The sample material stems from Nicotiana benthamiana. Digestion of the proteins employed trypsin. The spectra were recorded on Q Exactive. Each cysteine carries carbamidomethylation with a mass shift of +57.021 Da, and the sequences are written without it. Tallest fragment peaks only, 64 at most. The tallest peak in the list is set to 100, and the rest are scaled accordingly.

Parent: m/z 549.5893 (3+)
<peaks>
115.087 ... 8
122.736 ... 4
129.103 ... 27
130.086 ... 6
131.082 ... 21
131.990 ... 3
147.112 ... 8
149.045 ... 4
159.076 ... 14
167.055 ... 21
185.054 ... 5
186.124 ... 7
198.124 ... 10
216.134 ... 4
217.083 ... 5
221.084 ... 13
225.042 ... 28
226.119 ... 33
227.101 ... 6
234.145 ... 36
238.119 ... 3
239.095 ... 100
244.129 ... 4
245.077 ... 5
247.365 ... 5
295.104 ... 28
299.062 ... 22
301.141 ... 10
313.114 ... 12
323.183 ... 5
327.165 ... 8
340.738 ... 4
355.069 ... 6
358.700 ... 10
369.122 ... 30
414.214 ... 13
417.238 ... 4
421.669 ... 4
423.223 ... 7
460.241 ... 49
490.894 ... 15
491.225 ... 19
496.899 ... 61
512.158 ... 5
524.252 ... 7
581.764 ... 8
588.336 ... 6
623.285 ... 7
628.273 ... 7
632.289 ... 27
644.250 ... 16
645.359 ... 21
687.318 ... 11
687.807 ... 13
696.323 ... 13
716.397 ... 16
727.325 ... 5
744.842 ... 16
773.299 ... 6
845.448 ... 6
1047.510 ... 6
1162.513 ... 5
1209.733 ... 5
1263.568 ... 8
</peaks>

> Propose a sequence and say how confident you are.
{"GTPQTDSDEAGKPESK": "99%"}

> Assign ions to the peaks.
m/z 129.103: y1-H2O+
m/z 130.086: y1-NH3+
m/z 131.082: a2+
m/z 147.112: y1+
m/z 159.076: b2+
m/z 216.134: y2-H2O+
m/z 234.145: y2+
m/z 238.119: b3-H2O+
m/z 323.183: y6++
m/z 327.165: TPQ internal
m/z 358.700: y7++
m/z 414.214: y8-H2O++
m/z 423.223: y8++
m/z 460.241: y4+
m/z 496.899: y14+++
m/z 524.252: y10++
m/z 581.764: y11++
m/z 588.336: y5+
m/z 623.285: y12-H2O++
m/z 632.289: y12++
m/z 644.250: PQTDSD internal
m/z 645.359: y6+
m/z 687.318: y13-H2O++
m/z 687.807: y13-NH3++
m/z 696.323: y13++
m/z 716.397: y7+
m/z 744.842: y14++
m/z 845.448: y8+
m/z 1047.510: y10+
m/z 1162.513: y11+
m/z 1263.568: y12+